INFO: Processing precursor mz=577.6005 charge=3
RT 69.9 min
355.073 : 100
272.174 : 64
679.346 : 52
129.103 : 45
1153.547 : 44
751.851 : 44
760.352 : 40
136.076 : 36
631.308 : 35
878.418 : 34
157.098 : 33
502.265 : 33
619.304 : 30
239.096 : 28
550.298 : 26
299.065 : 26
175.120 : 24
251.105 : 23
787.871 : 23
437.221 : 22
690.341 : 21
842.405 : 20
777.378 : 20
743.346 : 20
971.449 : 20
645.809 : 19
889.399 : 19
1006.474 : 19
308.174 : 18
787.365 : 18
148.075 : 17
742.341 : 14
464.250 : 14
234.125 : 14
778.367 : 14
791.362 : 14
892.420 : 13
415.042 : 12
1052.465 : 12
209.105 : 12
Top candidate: AHVEIEYEEETEPR
Match confidence: firm, 99%
PTMs: none
Theoretical neutral mass: 1729.7795 Da
Share of listed intensity explained: 41%
Bonds covered: 11 of 13
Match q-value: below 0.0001
Source protein: Protein MAK16 homolog (C16A3.6, Q18035)
Position in protein: 305-318
Measured neutral mass: 1729.780 Da
Stretches of unproven order: A1-H2, T11-E12
Peaks accounted for: y1 at 175.120; y2 at 272.174; y4 at 502.265; y5 at 631.308; y6 at 760.352; y7 at 889.399; y8 at 1052.465; b2 at 209.105; b3 at 308.174; b4 at 437.221; b5 at 550.298; b6 at 679.346; b7 at 842.405; b8 at 971.449; y6-H2O at 742.341; immonium Y at 136.076

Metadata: The analysed material came from Caenorhabditis elegans. The sample: material: whole body; genotype: wild type; treatment: Pseudomonas lurida MYb11; time: 12 h post L4 (young adult); medium: peptone-free medium plates. The protease here was trypsin. Fragmentation by HCD; spectra measured on Orbitrap Fusion Lumos.